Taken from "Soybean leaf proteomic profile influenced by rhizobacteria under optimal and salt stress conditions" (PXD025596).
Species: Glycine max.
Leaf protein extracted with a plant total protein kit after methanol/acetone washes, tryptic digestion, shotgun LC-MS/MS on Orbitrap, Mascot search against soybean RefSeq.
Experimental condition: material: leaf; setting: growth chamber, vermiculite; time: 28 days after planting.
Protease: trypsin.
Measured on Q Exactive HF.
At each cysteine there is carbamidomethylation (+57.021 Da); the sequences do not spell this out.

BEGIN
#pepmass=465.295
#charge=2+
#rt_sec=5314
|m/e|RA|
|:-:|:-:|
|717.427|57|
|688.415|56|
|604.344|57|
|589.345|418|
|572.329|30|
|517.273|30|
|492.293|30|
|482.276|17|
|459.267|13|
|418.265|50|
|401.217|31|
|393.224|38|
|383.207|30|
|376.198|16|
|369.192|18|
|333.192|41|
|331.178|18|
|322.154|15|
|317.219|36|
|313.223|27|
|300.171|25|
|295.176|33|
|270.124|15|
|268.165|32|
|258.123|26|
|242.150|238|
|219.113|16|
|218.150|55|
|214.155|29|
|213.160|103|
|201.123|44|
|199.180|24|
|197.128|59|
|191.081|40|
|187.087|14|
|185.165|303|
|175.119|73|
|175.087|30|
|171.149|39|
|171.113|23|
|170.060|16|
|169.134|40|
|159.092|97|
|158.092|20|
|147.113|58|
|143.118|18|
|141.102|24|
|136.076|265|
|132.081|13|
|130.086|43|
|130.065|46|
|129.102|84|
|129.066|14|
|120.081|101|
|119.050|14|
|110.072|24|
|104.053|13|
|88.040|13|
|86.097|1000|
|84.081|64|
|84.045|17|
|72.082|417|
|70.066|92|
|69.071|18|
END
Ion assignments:
m/z 72.082: immonium V
m/z 84.081: immonium K-NH3
m/z 86.097: immonium L/I
m/z 129.102: y1-H2O+
m/z 130.086: y1-NH3+
m/z 143.118: internal-VA-CO
m/z 147.113: y1+
m/z 159.092: immonium W
m/z 171.113: internal-VA
m/z 185.165: a2+
m/z 201.123: y2-NH3+
m/z 213.160: b2+
m/z 218.150: y2+
m/z 300.171: internal-IW
m/z 317.219: y3+
m/z 383.207: internal-IWT-H2O
m/z 401.217: internal-IWT
m/z 418.265: y4+
m/z 604.344: y5+
m/z 717.427: y6+
Proposed peptides:
#1 VIIWTVAK 99%
Mods: none | Formula: C46H76N10O10 | Bond coverage: 6 of 7 | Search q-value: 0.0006
Further peaks fit a co-eluting peptide: AGIVPVAFR, charge 2, m/z 465.28; its peaks: b2+ 129.066, y1+ 175.119, b3+ 242.150, y3+ 393.224, y4+ 492.293, y5+ 589.345, y6+ 688.415